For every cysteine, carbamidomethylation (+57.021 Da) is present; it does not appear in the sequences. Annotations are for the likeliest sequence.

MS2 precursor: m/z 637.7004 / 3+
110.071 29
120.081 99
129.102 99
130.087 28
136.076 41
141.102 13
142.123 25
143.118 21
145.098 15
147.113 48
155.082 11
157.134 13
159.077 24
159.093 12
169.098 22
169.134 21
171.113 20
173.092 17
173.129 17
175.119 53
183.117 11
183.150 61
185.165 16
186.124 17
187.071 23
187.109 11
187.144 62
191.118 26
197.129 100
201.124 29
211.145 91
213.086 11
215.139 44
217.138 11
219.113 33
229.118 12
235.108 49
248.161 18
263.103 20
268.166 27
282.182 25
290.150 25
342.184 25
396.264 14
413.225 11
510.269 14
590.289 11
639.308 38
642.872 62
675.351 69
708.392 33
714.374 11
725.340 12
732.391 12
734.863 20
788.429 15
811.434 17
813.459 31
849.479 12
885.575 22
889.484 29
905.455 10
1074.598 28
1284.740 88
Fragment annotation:
147.11,y1
248.16,y2
675.35,y6
788.43,y7
889.48,y8
1074.60,y10
1284.74,y12
642.87,y12 2+
708.39,y13 2+
813.46,y15 2+
215.14,b2
129.10,y1-H2O
130.09,y1-NH3
201.12,y4-NH3 2+
197.13,b2-H2O
268.17,b3-H2O
187.14,a2
282.18,APL internal
342.18,PLM internal
396.26,PLGK internal
413.23,APLM internal
Suggested sequence: ITAPLMPLGKTLPCGLTK (confident, 99%)
Mods: only the fixed ones
Formula: C86H151N21O23S2
Theoretical neutral mass: 1910.0733 Da
Mass error: +3.2 ppm
Backbone bonds with an ion: 10 of 17
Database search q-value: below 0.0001
Protein's organism: Homo sapiens
Observed mass: 1910.079 Da
Stretches of unproven order: I1-T2, P4-L5, P7-L8, G9-K10, P13-L16

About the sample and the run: Sample: Homo sapiens. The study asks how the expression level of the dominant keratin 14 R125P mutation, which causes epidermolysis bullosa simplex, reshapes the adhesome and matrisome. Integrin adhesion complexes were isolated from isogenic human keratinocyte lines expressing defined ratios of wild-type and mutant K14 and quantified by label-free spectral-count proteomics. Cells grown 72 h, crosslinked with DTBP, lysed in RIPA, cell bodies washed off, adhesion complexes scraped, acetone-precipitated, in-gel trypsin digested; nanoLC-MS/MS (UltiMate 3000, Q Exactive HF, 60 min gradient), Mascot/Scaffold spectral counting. The sample: material: integrin adhesion complexes from keratinocytes; time: 72 h culture; extract: DTBP-crosslinked integrin adhesion complex isolation, in-gel trypsin digestion. The proteins were cleaved with trypsin. Note that the instrument was Q Exactive HF.